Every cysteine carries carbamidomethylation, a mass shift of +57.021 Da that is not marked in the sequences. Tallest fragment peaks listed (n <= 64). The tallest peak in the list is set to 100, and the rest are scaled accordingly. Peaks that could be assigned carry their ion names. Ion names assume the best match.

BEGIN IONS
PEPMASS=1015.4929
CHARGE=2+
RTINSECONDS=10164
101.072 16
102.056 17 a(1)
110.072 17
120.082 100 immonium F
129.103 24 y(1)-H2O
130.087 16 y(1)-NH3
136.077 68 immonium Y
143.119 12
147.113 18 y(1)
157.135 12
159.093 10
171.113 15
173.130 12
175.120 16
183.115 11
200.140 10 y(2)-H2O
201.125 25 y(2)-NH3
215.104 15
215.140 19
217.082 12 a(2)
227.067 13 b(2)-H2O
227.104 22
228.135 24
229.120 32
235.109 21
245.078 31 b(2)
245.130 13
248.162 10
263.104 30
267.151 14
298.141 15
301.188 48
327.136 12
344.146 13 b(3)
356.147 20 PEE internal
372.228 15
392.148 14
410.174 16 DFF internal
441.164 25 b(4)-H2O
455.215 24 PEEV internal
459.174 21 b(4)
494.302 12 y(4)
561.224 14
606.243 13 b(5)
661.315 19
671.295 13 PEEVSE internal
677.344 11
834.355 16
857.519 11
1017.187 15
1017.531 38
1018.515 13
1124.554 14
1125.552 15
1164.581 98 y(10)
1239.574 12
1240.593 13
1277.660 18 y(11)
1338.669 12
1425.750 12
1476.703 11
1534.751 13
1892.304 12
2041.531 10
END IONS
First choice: EDVDFFIPEEVSEYLAK (firm, 99%)
Modified residues: none
Formula: C94H136N18O32
Calculated monoisotopic mass: 2028.9568 Da
Mass error: +7.1 ppm
Explained intensity: 47%
Backbone bonds with an ion: 8 of 16

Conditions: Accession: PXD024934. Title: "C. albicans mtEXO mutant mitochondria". Organism(s): Candida albicans. The study examines how loss of the main mitochondrial RNA-degrading complex (mtEXO) changes the mitochondrial proteome of Candida albicans. Proteins from mitochondria isolated from mutant and control strains were compared by LC-MS/MS. The sample: material: isolated mitochondria; extract: FASP trypsin digest. Peptides were produced with trypsin as the protease. Note that the data were acquired on LTQ Orbitrap Elite with HCD fragmentation.